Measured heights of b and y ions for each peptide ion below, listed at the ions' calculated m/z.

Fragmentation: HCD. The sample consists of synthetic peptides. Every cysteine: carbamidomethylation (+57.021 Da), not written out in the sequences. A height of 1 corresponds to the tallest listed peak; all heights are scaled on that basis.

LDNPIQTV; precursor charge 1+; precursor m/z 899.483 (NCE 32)
x=118.09 y=0.10 <y1>
x=229.12 y=0.16 <b2>
x=343.16 y=1.00 <b3>
x=347.19 y=0.25 <y3>
x=440.21 y=0.94 <b4>
x=553.30 y=0.28 <b5>
x=557.33 y=0.50 <y5>
x=671.37 y=0.05 <y6>
x=681.36 y=0.18 <b6>
x=782.40 y=0.09 <b7>

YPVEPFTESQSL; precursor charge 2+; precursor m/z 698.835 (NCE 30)
x=132.10 y=1.00 <y1>
x=219.13 y=0.88 <y2>
x=261.12 y=0.16 <b2>
x=360.19 y=0.09 <b3>
x=489.23 y=0.53 <b4>
x=733.36 y=0.27 <b6>
x=834.40 y=0.26 <b7>
x=963.45 y=0.40 <b8>
x=1050.48 y=0.15 <b9>
x=1178.54 y=0.15 <b10>

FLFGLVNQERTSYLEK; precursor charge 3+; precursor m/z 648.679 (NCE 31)
x=147.11 y=0.16 <y1>
x=261.16 y=0.35 <b2>
x=276.16 y=0.13 <y2>
x=389.24 y=0.09 <y3>
x=408.23 y=0.01 <b3>
x=465.25 y=0.01 <b4>
x=552.30 y=0.03 <y4>
x=577.30 y=0.01 <y9²⁺>
x=634.32 y=0.14 <y10²⁺>
x=683.85 y=0.21 <y11²⁺>
x=740.38 y=0.13 <y6>
x=768.90 y=0.53 <y13²⁺>
x=842.44 y=1.00 <y14²⁺>
x=896.48 y=0.03 <y7>
x=898.98 y=0.07 <y15²⁺>
x=899.46 y=0.07 <b15²⁺>
x=1025.53 y=0.03 <y8>
x=1153.58 y=0.02 <y9>
x=1267.63 y=0.11 <y10>
x=1366.70 y=0.03 <y11>
x=1392.73 y=0.01 <b12>